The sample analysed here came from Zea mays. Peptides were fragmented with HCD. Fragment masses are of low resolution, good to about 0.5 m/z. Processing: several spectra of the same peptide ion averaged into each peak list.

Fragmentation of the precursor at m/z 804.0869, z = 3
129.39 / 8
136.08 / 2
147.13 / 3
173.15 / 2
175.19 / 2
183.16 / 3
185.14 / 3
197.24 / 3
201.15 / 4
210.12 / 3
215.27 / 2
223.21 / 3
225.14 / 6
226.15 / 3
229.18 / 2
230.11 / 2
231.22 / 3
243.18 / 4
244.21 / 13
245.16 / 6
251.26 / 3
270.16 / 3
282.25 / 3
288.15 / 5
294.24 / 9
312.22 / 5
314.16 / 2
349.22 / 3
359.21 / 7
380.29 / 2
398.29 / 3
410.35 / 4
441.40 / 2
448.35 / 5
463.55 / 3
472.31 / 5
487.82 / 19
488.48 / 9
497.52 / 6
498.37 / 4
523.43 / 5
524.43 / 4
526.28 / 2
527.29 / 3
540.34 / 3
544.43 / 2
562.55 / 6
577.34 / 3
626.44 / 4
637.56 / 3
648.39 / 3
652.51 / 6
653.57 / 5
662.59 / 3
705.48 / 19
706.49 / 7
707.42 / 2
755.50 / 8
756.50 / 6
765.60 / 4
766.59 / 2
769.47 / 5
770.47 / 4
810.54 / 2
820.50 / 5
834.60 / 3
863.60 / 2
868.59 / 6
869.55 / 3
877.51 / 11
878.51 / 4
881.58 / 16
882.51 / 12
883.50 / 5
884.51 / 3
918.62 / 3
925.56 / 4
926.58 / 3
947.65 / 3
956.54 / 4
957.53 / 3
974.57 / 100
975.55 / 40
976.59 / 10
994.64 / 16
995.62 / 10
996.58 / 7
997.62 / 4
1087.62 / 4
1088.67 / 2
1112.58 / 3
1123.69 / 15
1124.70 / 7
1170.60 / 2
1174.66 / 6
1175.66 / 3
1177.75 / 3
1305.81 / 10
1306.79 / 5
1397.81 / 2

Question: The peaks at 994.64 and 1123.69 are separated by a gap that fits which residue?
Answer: The residue matching the gap of 129.05 is glutamate (E), residue mass 129.04.

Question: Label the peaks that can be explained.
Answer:
m/z 349.22: y3
m/z 448.35: y4
m/z 577.34: y5
m/z 648.39: y6
m/z 705.48: y7
m/z 820.50: y8
m/z 877.51: y9
m/z 974.57: y10
m/z 487.82: y10^2+
m/z 1087.62: y11
m/z 1174.66: y12
m/z 765.60: y15^2+
m/z 231.22: b2
m/z 288.15: b3
m/z 359.21: b4
m/z 472.31: b5
m/z 810.54: b8
m/z 881.58: b9
m/z 994.64: b10
m/z 1123.69: b11
m/z 662.59: b13^2+
m/z 244.21: y2-H2O
m/z 956.54: y10-H2O
m/z 270.16: b3-H2O
m/z 1305.81: b13-H2O
m/z 706.49: y7 isotope
m/z 878.51: y9 isotope
m/z 975.55: y10 isotope
m/z 995.62: b10 isotope
m/z 1088.67: y11 isotope
m/z 1124.70: b11 isotope
m/z 1175.66: y12 isotope

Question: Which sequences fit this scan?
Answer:
1) DDGALKPLAIELSLPGDGAEVSSR (confidence 0.99)

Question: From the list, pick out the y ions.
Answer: y3, y4, y5, y6, y7, y8, y9, y10, y11, y12 and y15.